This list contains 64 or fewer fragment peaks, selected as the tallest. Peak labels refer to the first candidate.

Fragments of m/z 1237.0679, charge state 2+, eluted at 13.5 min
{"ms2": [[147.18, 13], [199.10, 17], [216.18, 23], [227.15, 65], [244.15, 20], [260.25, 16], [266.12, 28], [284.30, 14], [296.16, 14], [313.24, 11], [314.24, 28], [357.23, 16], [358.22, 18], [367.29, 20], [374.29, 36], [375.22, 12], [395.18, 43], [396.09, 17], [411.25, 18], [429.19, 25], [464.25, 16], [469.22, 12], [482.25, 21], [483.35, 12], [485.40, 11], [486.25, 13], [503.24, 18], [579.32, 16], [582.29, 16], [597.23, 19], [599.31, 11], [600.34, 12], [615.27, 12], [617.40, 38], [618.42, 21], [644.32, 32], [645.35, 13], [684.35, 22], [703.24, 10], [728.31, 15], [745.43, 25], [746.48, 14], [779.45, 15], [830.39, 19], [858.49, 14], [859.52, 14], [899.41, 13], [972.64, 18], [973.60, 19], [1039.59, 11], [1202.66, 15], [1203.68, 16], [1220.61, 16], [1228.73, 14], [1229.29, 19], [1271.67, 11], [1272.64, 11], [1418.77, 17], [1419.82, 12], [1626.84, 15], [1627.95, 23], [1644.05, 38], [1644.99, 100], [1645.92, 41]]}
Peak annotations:
y1+ 147.18
y2+ 260.25
y3+ 374.29
y4+ 503.24
y5+ 617.40
y6+ 745.43
y7+ 858.49
y8+ 972.64
y10+ 1202.66
y14+ 1644.05
b3+ 284.30
b6+ 615.27
b8+ 830.39
b12+ 1271.67
y3-NH3+ 357.23
y4-H2O+ 485.40
y4-NH3+ 486.25
y5-H2O+ 599.31
y5-NH3+ 600.34
y6-NH3+ 728.31
y14-NH3+ 1626.84
b3-H2O+ 266.12
b4-H2O+ 395.18
b5-H2O+ 482.25
b6-H2O+ 597.23
b7-H2O+ 684.35
b10-NH3+ 1039.59
a9+ 899.41
y3+ isotope 375.22
y6+ isotope 746.48
b12+ isotope 1272.64
Interpretation: EGPESDSKPESQTENLQNENLK
Reliability: high
Modified residues: none | Molecular formula: C100H161N29O44 | Intensity explained: 44% | Backbone bonds with an ion: 12 of 21 | Source protein: Hypoxia up-regulated protein 1 (LOC551763, A0A7M7R7W3) | Protein positions: 889-910 | Neutral mass: 2472.121 Da | Order not fixed by the main ion series: E1-P3, E4-D6, S7-K8, P9-Q12, T13-E14

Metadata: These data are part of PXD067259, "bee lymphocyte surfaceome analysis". Organism: Apis mellifera. The sample: material: hemocytes; extract: cell-surface tryptic shaving peptides. The digestion used trypsin. Fragmentation by HCD; spectra measured on Orbitrap Exploris 240. Expect fragment mass errors of up to 0.5 m/z.